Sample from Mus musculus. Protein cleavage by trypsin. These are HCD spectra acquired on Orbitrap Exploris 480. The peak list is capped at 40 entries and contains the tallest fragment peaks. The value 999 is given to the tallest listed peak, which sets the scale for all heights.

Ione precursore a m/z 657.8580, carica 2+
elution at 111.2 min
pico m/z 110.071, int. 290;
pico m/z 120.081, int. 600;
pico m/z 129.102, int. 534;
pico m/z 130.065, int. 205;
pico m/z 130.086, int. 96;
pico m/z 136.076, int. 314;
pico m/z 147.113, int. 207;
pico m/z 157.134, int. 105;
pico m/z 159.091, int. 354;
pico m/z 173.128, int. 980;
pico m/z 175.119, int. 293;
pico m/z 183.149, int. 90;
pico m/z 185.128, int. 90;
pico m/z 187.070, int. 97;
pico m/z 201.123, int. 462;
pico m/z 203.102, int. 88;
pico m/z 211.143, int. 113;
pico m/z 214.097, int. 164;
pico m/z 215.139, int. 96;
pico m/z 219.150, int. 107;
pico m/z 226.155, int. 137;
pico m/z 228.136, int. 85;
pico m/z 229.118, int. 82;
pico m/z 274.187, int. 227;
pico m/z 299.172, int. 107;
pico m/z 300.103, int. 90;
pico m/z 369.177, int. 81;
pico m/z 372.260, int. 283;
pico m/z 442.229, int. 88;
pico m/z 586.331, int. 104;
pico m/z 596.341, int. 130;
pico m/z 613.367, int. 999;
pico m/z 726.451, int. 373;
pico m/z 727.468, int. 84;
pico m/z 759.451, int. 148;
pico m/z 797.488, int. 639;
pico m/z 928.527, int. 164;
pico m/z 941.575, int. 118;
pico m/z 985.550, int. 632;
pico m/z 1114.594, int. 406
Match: SLEGMALPLEVR
Assignment confidence: 99%
PTMs: none; Molecular formula: C57H99N15O18S; Calculated monoisotopic mass: 1313.7013 Da; Precursor mass error: +0.1 ppm; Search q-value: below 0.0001; Residues whose order the peaks leave open: S1-L2, P8-E10
Matched peaks: 175.119 y1; 274.187 y2; 613.367 y5; 726.451 y6; 797.488 y7; 928.527 y8; 985.550 y9; 1114.594 y10; 201.123 b2; 596.341 y5-NH3; 369.177 b4-H2O; 173.128 a2; 157.134 internal-AL-CO; 183.149 internal-LP-CO; 185.128 internal-AL; 187.070 internal-EG; 211.143 internal-LP; 229.118 internal-EV